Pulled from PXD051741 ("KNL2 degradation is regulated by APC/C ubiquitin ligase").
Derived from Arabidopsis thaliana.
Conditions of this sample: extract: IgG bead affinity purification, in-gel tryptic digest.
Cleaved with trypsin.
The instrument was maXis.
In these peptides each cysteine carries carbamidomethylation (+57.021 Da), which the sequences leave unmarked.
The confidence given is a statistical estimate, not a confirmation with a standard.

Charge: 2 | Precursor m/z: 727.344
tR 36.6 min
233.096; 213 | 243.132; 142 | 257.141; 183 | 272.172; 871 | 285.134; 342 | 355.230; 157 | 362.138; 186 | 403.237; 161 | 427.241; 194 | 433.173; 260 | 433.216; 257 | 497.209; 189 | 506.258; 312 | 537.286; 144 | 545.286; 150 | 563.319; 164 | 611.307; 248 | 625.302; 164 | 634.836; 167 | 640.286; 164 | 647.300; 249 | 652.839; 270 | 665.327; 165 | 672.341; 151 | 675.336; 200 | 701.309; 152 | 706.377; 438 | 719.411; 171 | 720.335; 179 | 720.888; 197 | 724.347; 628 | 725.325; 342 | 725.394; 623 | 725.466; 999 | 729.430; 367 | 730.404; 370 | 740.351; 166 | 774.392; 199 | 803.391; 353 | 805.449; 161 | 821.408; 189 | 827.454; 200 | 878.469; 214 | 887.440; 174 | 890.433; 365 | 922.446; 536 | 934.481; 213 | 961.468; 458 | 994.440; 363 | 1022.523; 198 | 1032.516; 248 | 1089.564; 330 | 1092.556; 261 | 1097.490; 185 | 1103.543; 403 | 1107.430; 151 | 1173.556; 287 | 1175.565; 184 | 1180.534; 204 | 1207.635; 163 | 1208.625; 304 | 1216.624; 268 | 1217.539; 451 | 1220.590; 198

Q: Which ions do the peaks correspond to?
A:
  233.096 b2
  362.138 b3
  433.173 b4
  611.307 y11^2+
  706.377 y6
  803.391 y7-18
  821.408 y7
  922.446 y8
  1092.556 y10

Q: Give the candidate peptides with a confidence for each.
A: TMEAVTDPYAVEK
Chance of being right: 0.90

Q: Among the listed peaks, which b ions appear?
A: b2, b3 and b4.

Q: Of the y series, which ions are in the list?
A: y6, y7, y8, y10 and y11.

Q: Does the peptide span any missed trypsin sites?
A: Missed cleavages: none.